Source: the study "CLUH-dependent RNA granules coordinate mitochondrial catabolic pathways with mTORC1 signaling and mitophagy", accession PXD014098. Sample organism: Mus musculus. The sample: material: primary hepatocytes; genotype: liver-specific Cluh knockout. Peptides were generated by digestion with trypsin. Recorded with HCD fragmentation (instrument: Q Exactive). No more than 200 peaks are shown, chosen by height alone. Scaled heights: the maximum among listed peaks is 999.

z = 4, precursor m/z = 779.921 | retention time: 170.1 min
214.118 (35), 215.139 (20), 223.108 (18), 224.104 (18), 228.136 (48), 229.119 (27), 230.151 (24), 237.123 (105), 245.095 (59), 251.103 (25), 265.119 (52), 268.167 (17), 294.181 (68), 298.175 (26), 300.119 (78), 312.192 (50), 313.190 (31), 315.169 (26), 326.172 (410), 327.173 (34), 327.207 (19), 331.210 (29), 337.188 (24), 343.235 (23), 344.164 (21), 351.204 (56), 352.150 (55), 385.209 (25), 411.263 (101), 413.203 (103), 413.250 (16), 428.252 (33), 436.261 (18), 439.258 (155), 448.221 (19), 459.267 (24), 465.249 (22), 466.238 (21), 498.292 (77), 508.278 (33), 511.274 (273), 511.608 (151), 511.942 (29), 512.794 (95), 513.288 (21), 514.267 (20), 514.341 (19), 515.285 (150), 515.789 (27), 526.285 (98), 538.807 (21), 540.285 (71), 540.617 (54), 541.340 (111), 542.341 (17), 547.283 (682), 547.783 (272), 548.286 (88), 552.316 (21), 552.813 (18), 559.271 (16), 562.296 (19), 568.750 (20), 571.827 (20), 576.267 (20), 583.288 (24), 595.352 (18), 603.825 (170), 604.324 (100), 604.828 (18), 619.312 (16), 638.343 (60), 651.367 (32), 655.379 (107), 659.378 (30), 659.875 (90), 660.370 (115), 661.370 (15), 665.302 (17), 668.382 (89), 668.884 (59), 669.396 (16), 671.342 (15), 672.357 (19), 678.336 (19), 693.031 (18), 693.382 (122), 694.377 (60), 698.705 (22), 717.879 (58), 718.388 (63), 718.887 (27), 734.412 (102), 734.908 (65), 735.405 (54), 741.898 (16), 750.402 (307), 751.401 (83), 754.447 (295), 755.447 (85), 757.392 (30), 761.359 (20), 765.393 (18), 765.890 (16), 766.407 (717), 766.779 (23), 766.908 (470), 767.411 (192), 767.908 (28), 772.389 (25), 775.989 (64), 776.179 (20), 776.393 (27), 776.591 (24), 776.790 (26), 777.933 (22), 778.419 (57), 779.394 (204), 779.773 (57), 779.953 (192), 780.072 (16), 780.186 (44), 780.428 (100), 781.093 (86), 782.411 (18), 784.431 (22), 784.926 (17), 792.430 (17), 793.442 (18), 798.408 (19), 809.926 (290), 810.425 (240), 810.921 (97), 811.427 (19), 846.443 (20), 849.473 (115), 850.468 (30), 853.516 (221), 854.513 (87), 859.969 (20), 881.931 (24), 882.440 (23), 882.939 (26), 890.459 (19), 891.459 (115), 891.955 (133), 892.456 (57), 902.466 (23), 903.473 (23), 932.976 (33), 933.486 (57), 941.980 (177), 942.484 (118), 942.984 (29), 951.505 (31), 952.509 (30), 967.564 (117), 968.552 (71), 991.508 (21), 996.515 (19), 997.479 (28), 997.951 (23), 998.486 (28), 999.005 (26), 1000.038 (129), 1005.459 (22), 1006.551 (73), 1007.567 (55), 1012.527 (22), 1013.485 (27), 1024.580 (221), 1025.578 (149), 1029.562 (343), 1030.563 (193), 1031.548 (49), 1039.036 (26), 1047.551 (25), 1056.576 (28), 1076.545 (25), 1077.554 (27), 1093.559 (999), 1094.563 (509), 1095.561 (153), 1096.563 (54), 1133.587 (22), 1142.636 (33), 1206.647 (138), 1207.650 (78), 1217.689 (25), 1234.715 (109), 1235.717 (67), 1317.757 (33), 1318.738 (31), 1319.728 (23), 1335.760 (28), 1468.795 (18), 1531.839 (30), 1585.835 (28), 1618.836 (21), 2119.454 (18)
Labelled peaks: 214.118 internal-NV | 215.139 internal-IT | 223.108 internal-YS-CO | 228.136 internal-IN | 229.119 internal-DI | 237.123 internal-TY-CO | 245.095 internal-PM(ox) | 251.103 internal-YS | 265.119 internal-TY | 268.167 internal-GPI | 294.181 internal-PIT-H2O | 300.119 internal-SPD | 312.192 internal-PIT | 313.190 internal-NVV | 315.169 b3 | 326.172 internal-PDI | 327.173 internal-PDI M+1 | 331.210 y3 | 344.164 internal-PM(ox)V | 352.150 internal-TYS | 413.203 internal-SPDI | 428.252 b4 | 439.258 internal-PDIL | 459.267 y4 | 511.274 y14+++ | 511.608 y14+++ M+1 | 511.942 y14+++ M+2 | 512.794 b10++ | 515.285 y10-CH4SO++ | 515.789 y10-CH4SO++ M+1 | 540.285 y15+++ | 540.617 y15+++ M+1 | 541.340 b5 | 542.341 b5 M+1 | 547.283 y10++ | 547.783 y10++ M+1 | 548.286 y10++ M+2 | 552.316 b11-H2O++ | 552.813 b11-H2O++ M+1 | 571.827 y11-CH4SO++ | 603.825 y11++ | 604.324 y11++ M+1 | 604.828 y11++ M+2 | 655.379 b6 | 659.378 b13-H2O++ | 659.875 b13-NH3++ | 660.370 y12++ | 668.382 b13++ | 668.884 b13++ M+1 | 693.382 y6 | 717.879 y13++ | 734.412 y14-CH4SO++ | 734.908 y14-CH4SO++ M+1 | 735.405 y14-CH4SO++ M+2 | 750.402 y7 | 751.401 y7 M+1 | 754.447 b7 | 755.447 b7 M+1 | 766.407 y14++ | 766.908 y14++ M+1 | 767.411 y14++ M+2 | 767.908 y14++ M+3 | 784.431 b15-H2O++ | 784.926 b15-H2O++ M+1 | 793.442 b15++ | 809.926 y15++ | 810.425 y15++ M+1 | 810.921 y15++ M+2 | 811.427 y15++ M+3 | 849.473 y8 | 853.516 b8 | 854.513 b8 M+1 | 890.459 b17-H2O++ | 891.459 y16++ | 891.955 y16++ M+1 | 892.456 y16++ M+2 | 932.976 y17-H2O++ | 941.980 y17++ | 942.484 y17++ M+1 | 942.984 y17++ M+2 | 967.564 b9 | 996.515 y9 | 1024.580 b10 | 1025.578 b10 M+1 | 1029.562 y10-CH4SO | 1030.563 y10-CH4SO M+1 | 1076.545 y10-NH3 | 1077.554 y10-NH3 M+1 | 1093.559 y10 | 1094.563 y10 M+1 | 1095.561 y10 M+2 | 1096.563 y10 M+3 | 1206.647 y11 | 1207.650 y11 M+1 | 1217.689 b12-NH3 | 1234.715 b12 | 1235.717 b12 M+1 | 1317.757 b13-H2O | 1318.738 b13-NH3 | 1335.760 b13 | 1618.836 y15
Leading candidate: KADIINVVNGPITYSPDILPM(ox)VGPHQGVR
Certainty: high
Modifications: oxidation on M21
Calculated mass: 3115.6488 Da
Explained intensity: 78%
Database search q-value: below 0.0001
Protein: Dimethylglycine dehydrogenase, mitochondrial (Dmgdh, Q9DBT9)
Location: 354-382